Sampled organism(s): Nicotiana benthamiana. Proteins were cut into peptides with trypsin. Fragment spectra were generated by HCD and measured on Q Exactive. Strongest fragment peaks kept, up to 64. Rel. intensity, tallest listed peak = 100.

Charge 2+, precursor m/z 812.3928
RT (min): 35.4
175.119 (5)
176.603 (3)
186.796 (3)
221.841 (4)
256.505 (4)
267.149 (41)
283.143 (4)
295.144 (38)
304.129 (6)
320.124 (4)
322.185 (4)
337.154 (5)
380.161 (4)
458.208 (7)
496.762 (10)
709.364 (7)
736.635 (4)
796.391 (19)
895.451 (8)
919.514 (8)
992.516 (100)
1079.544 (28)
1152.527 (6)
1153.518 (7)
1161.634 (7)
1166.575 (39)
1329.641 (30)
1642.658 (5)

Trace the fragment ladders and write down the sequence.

The precursor's neutral mass is 1622.771 Da, given m/z 812.3928 and charge 2+.

y ladder, starting at 19.018 for water plus a proton, read from the C-terminus:
y1 175.119: +156.101 = R
y2 322.185: +147.066 = F
y ion 709.364: +387.179 = residues left unassigned
y ion 796.391: +87.027 = S
y ion 895.451: +99.060 = V
y ion 992.516: +97.065 = P
y ion 1079.544: +87.028 = S
y ion 1166.575: +87.031 = S
y ion 1329.641: +163.066 = Y
Subtracting the last y ion from MH+: 294.14 = perhaps F + F

b ladder from the N-terminus, baseline proton = 1.007:
b2 295.144: +294.137 = perhaps F + F
b3 458.208: +163.064 = Y

Partial sequence: [294.137]YSSPVS[387.179]FR.

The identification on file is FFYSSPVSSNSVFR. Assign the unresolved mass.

294.137 Da is FF, whose residues add up to 294.137.
387.179 Da is SNSV, whose residues add up to 387.175.
Whole peptide: calculated 1622.773 Da, measured 1622.771.

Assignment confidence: 0.99
What each peak is: 992.516 is y9 | 267.149 is a2 | 1166.575 is y11 | 295.144 is b2 | 1329.641 is y12 | 1079.544 is y10 | 796.391 is y7 | 496.762 is y9^2 | 895.451 is y8 | 709.364 is y6 | 458.208 is b3 | 175.119 is y1 | 322.185 is y2